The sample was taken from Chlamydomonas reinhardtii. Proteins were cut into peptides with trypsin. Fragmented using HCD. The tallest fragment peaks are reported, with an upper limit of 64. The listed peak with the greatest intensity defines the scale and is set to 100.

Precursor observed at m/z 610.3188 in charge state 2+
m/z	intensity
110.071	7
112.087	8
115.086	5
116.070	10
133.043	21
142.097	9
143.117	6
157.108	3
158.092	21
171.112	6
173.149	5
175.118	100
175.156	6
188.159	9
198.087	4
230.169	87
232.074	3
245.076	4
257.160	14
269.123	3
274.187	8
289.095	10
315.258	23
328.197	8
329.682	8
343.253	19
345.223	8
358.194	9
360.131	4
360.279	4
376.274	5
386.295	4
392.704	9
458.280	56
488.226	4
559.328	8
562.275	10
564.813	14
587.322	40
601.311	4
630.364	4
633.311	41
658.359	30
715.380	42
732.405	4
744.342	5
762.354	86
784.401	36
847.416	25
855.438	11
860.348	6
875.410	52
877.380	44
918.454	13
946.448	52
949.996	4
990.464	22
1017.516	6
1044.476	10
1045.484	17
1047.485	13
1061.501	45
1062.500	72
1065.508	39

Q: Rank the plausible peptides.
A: (+229.16)-LDEAGC(+57.02)AVR
Match confidence: 99%
Other candidates: none found

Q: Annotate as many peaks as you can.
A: 175.12: y1; 274.19: y2; 345.22: y3; 562.28: y5; 633.31: y6; 762.35: y7; 877.38: y8; 343.25: b1; 458.28: b2; 587.32: b3; 658.36: b4; 715.38: b5; 875.41: b6; 946.45: b7; 157.11: y1-H2O; 158.09: y1-NH3; 257.16: y2-NH3; 328.20: y3-NH3; 488.23: y4-NH3; 744.34: y7-H2O; 860.35: y8-NH3; 315.26: a1; 559.33: a3; 630.36: a4; 847.42: a6; 918.45: a7; 601.31: precursor-H2O^2+; 143.12: int(AV-CO); 171.11: int(AV); 232.07: int(C(+57.02)A); 245.08: int(DE); 289.10: int(AGC(+57.02)); 360.13: int(AGC(+57.02)A); 112.09: Imm-R-NH3; 133.04: Imm-C(cam); 230.17: intact tag

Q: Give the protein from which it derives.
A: WW domain-containing protein (CHLRE_10g421950v5, A0A2K3D995), residues 604 to 612.

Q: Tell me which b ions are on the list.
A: b1, b2, b3, b4, b5, b6 and b7.